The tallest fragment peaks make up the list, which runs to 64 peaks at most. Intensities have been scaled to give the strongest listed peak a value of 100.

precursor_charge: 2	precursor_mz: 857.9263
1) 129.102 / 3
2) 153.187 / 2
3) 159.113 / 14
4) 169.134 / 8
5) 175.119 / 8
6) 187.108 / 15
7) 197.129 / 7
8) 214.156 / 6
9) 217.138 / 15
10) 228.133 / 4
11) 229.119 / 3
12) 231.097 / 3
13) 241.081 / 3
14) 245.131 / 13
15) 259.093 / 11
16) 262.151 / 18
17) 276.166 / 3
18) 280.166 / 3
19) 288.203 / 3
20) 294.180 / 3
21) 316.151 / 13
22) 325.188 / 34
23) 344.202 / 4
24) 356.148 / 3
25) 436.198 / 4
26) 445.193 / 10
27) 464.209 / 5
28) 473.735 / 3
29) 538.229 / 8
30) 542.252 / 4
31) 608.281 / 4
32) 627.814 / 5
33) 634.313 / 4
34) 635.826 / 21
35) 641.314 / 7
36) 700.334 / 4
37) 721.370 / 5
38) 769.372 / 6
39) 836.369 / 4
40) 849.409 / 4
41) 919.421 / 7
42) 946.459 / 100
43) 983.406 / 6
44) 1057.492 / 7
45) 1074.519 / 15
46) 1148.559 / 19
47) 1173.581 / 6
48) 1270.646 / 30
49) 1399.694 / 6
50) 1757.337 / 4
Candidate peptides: {"SVEEPVQPGGTGLSDSR": 0.99}
Chemical formula: C70H115N21O29
Explained intensity: 75%
Protein: Kinesin light chain (Klc2, Q91YS4)
Location: 586-602
Order not shown by the fragments: S1-V2, G9-T11, G12-L13, S14-D15
Identified fragments:
159.113 → a2
169.134 → int(PV-CO)
175.119 → y1
187.108 → b2
197.129 → int(PV)
228.133 → int(VQ)
229.119 → int(VE)
231.097 → int(EE-CO)
241.081 → int(EE-H2O)
259.093 → int(EE)
262.151 → y2
316.151 → b3
325.188 → int(PVQ)
356.148 → int(EEP)
445.193 → b4
464.209 → y4
473.735 → y10++
542.252 → b5
634.313 → y6
635.826 → y13++
641.314 → b6
769.372 → b7
849.409 → y9
946.459 → y10
1057.492 → y11-NH3
1074.519 → y11
1173.581 → y12
1270.646 → y13
1399.694 → y14

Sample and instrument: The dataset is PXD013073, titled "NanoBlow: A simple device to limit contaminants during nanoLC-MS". The origin of the sample is Mus musculus. Recorded for this sample: material: brain tryptic digest; dose: 100 ng peptide injected. For digestion, trypsin was used. Spectra from Q Exactive, fragmentation method HCD.